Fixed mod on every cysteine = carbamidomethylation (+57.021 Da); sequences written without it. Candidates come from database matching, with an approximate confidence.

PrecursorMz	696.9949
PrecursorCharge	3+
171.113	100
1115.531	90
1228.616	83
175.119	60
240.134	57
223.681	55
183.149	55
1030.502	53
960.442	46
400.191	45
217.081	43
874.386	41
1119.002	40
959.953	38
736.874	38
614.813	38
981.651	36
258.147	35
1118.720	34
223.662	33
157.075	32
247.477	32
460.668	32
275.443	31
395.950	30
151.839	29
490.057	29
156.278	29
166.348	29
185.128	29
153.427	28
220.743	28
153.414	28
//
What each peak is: 175.12: y1 | 400.19: y4 | 874.39: y8 | 1115.53: y10 | 1228.62: y11 | 614.81: y11^2+ | 736.87: y13^2+ | 959.95: y17^2+ | 171.11: b2 | 258.15: b3 | 240.13: b3-H2O | 185.13: int. LA | 217.08: int. SE
Potential peptides:
1. GLSEDDLMIQLACKDAN(-nh3)GR | 40%
2. none of these | 60%

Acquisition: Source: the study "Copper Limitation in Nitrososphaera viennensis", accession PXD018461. Source species: Nitrososphaera viennensis EN76. The sample: strain: EN76; material: cells; treatment: copper limitation (TETA chelator); time: 13 days; extract: TRIzol protein extract. The digesting enzyme was trypsin. Instrument = Q Exactive Plus. Note that fragments of known charge are reported as if singly charged.